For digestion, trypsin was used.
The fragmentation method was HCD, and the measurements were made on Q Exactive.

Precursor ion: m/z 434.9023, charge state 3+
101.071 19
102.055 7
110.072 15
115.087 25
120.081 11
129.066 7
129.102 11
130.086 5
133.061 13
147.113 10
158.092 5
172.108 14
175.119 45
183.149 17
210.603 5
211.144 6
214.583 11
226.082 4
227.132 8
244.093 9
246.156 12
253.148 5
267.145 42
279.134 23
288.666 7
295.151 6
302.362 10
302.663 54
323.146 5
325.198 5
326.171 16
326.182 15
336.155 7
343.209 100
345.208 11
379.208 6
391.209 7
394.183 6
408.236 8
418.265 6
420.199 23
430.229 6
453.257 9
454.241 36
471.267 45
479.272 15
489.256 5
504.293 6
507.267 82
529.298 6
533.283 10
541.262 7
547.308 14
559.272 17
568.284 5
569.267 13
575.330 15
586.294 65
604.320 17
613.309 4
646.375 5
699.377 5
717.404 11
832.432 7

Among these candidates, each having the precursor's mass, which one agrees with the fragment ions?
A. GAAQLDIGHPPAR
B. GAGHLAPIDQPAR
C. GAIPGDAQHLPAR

B, i.e. GAGHLAPIDQPAR. Compare the matched b and y ions: 5 for A, 14 for B and 6 for C.

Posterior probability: 99%
Marked peaks: y(3) at 343.209 | b(6) at 507.267 | y(5) at 586.294 | b(7)++ at 302.663 | y(1) at 175.119 | y(4) at 471.267 | y(4)-NH3 at 454.241 | a(2) at 101.071 | b(7) at 604.320 | int(PI-CO) at 183.149 | int(PID) at 326.171 | imm H at 110.072 | y(3)-NH3 at 326.182 | a(6) at 479.272 | y(3)++ at 172.108 | y(5)-NH3 at 569.267 | y(2) at 246.156 | b(8) at 717.404 | int(DQ) at 244.093 | y(4)-H2O at 453.257 | b(2) at 129.066 | b(9) at 832.432 | int(PI) at 211.144 | int(AGHL) at 379.208 | a(4) at 295.151 | y(6) at 699.377 | b(6)-H2O at 489.256 | b(4) at 323.146 | a(3) at 158.092 | y(5)-H2O at 568.284 | y(3)-H2O at 325.198